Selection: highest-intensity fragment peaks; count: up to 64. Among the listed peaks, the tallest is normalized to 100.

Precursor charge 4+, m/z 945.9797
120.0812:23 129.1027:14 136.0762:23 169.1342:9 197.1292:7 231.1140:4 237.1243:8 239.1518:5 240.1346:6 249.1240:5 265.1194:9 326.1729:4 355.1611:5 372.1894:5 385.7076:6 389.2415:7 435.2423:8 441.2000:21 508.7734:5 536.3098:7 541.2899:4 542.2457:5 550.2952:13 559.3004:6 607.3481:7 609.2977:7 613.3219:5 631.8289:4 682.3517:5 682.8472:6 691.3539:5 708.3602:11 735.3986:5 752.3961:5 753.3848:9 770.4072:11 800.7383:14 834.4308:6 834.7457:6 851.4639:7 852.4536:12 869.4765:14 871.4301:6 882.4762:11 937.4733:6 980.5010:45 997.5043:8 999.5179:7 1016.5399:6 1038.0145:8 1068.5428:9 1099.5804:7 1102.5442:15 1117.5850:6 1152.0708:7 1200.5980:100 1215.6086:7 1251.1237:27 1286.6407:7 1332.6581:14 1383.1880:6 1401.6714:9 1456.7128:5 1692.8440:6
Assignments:
y21^2: 1200.5980
y17^2: 980.5010
y22^2: 1251.1237
imm. Y: 136.0762
imm. F: 120.0812
internal PVED: 441.2000
y19^2: 1102.5442
y21^3: 800.7383
b8: 869.4765
y1-18: 129.1027
y23^2: 1332.6581
b10-18^2: 550.2952
b8-17: 852.4536
b7: 770.4072
y7: 882.4762
b7-17: 753.3848
y12: 1401.6714
y9: 1068.5428
internal PV-28: 169.1342
internal TY: 265.1194
b8^2: 435.2423
y18^2: 1038.0145
internal TY-28: 237.1243
y8: 997.5043
y4: 536.3098
y10: 1215.6086
b10-18: 1099.5804
b9-17: 999.5179
y20^2: 1152.0708
y3: 389.2415
y11: 1286.6407
internal PV: 197.1292
y5: 607.3481
b8-18: 851.4639
b9: 1016.5399
y24^2: 1383.1880
b2-17: 240.1346
b12-17^2: 682.8472
b10^2: 559.3004
y14: 1692.8440
b10: 1117.5850
b7^2: 385.7076
b7-18: 752.3961
b12-18^2: 682.3517
b2-18: 239.1518
b3: 372.1894
y25^2: 1456.7128
internal FT: 249.1240
b3-17: 355.1611
b9^2: 508.7734
b12^2: 691.3539
internal FT-18: 231.1140
internal PVE: 326.1729
b11-18^2: 631.8289
Proposed peptide: QKDPSTLVFTYTPVEDPAVYKDAFADFQAFLEK
Conf.: 99%
Molecular formula: C177H258N38O54
Mass error: +7.6 ppm
Bond coverage: 21 of 32
From protein: Phosphonate ABC transporter, periplasmic phosphonate-binding protein, putative (DVU_1937, Q72AQ5)
Protein positions: 54-86
Taxon: Nitratidesulfovibrio vulgaris
Neutral mass: 3779.890 Da
Stretches of unproven order: Q1-D3, P4-L7, P17-V19, Y20-K21, F27-Q28, L31-K33

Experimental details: The study's record names Nitratidesulfovibrio vulgaris str. Hildenborough and Methanococcus maripaludis S2. Conditions of this sample: material: whole cells; medium: CCMA medium, anaerobic, 37 °C; time: stationary phase. Proteins were subjected to digestion with trypsin. Acquired on Orbitrap Exploris 480 with HCD.